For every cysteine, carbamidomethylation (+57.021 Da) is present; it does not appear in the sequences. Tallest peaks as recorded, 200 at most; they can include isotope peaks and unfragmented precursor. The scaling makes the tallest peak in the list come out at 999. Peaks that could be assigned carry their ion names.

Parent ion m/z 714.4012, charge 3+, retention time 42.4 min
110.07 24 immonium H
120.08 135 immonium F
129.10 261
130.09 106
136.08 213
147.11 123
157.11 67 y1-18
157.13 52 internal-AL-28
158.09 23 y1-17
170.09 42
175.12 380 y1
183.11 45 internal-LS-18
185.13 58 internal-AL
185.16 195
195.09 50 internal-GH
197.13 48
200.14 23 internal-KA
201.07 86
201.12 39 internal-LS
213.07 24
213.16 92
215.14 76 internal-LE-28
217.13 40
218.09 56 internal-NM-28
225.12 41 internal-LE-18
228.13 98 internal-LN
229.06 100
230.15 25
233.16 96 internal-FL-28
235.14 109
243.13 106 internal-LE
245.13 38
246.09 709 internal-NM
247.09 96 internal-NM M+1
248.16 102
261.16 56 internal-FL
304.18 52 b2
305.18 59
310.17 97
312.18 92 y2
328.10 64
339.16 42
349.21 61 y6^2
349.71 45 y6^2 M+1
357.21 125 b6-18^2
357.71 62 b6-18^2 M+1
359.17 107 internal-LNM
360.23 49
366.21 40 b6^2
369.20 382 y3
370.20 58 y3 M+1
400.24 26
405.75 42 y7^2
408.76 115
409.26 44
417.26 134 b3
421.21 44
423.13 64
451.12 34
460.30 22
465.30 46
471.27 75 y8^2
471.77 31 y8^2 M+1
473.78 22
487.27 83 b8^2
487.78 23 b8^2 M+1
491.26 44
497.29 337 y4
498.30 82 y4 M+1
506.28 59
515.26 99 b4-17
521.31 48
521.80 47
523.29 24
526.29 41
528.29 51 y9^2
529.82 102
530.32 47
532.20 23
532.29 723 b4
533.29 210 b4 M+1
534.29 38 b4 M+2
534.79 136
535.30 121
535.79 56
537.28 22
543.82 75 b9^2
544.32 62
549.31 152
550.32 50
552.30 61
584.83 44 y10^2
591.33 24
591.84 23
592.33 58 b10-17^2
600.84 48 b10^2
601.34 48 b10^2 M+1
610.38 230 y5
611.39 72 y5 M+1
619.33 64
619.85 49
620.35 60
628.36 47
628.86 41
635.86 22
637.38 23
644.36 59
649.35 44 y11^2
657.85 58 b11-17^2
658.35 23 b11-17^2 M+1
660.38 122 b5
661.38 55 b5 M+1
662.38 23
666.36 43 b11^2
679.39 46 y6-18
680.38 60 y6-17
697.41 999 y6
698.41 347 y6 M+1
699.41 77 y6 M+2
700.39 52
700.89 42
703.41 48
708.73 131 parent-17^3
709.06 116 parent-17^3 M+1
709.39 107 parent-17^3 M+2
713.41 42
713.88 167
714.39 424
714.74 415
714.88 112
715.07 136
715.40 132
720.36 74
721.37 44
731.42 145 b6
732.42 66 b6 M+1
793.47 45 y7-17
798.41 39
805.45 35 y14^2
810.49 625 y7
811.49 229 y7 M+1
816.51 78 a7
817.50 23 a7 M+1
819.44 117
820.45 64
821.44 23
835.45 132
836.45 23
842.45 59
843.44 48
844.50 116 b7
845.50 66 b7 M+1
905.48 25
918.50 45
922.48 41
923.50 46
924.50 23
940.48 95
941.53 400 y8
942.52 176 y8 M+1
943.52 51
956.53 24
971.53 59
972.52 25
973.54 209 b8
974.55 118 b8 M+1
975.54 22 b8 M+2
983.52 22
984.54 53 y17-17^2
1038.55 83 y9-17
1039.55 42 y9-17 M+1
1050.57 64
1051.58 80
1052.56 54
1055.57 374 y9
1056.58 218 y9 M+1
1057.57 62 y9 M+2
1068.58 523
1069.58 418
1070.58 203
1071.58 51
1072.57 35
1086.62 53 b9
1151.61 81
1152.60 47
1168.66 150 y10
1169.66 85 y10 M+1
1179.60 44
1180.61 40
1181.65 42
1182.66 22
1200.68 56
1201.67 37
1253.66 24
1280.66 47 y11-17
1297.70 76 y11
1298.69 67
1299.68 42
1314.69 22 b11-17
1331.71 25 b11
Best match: RFLDKALELNMLSLKGHR
P(correct): 0.99
Chemical formula: C95H161N29O25S; Theoretical neutral mass: 2140.1939 Da; Intensity explained: 58%; Bond coverage: 16 of 17; From protein: Phosphoserine aminotransferase (PSAT1, Q9Y617); Residues: 319-336; Neutral mass: 2140.182 Da; Residues whose order the peaks leave open: R1-F2

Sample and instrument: The sample material stems from Homo sapiens. Enzymatic digestion was performed using trypsin. Fragmentation was done with HCD.